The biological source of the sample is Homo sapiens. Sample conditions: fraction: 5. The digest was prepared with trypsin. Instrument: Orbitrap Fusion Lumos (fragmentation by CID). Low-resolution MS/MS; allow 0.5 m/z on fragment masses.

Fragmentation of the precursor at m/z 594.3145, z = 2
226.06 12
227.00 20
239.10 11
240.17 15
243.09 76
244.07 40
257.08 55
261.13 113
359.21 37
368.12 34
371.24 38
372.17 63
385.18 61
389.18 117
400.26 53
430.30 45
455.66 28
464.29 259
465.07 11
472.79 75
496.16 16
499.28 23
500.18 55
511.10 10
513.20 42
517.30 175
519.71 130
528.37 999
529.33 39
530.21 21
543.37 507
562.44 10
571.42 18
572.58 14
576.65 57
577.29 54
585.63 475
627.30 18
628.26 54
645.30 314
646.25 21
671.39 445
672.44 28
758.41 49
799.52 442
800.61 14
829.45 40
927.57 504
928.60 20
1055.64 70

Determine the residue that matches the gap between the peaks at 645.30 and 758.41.
Peak-to-peak difference 113.11; matches leucine or isoleucine (L/I), residue mass 113.08.

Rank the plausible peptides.
[+229.1629]-EAIQQQQN
Confidence: 99%

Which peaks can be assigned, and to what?
243.09 [y2-H2O], 261.13 [y2], 359.21 [b1], 371.24 [y3-H2O], 372.17 [y3-NH3], 389.18 [y3], 430.30 [b2], 499.28 [y4-H2O], 500.18 [y4-NH3], 517.30 [y4], 543.37 [b3], 585.63 [p-H2O++], 628.26 [y5-NH3], 645.30 [y5], 646.25 [y5 iso1], 671.39 [b4], 672.44 [b4 iso1], 758.41 [y6], 799.52 [b5], 800.61 [b5 iso1], 829.45 [y7], 927.57 [b6], 928.60 [b6 iso1], 1055.64 [b7]

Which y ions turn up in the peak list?
y2, y3, y4, y5, y6 and y7.